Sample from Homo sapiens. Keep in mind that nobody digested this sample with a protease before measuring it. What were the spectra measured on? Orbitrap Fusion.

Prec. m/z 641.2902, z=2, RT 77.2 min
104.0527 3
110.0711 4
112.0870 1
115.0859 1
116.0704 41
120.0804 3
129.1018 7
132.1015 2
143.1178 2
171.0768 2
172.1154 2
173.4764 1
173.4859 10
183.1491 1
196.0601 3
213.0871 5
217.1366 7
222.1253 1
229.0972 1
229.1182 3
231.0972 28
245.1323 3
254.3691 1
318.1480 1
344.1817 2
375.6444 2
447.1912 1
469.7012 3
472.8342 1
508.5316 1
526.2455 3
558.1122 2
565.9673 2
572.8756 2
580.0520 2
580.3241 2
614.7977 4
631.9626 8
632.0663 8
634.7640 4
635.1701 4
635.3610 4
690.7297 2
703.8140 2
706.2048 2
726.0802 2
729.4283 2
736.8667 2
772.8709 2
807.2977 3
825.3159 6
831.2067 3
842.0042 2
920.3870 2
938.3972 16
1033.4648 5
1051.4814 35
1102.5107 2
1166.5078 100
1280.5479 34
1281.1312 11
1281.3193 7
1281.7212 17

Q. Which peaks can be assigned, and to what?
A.
116.0704: y1+
231.0972: y2+
344.1817: y3+
245.1323: b2+
447.1912: b4+
825.3159: b8+
938.3972: b9+
1051.4814: b10+
1166.5078: b11+
213.0871: y2-H2O+
807.2977: b8-H2O+
920.3870: b9-H2O+
1033.4648: b10-H2O+
1102.5107: b11-CH4SO+
217.1366: a2+
229.1182: internal LD
318.1480: internal M[Oxidation]GL
104.0527: Imm-M

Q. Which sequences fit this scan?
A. MLSDSSM[Oxidation]GLLDP
Reliability: 0.98

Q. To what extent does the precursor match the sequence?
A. The expected m/z is 641.2887, making the error +2.3 ppm.

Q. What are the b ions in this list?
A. b2, b4, b8, b9, b10 and b11.

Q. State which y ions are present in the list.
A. y1, y2 and y3.

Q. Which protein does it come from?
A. CREB-regulated transcription coactivator 3 (CRTC3, Q6UUV7), residues 597 to 608.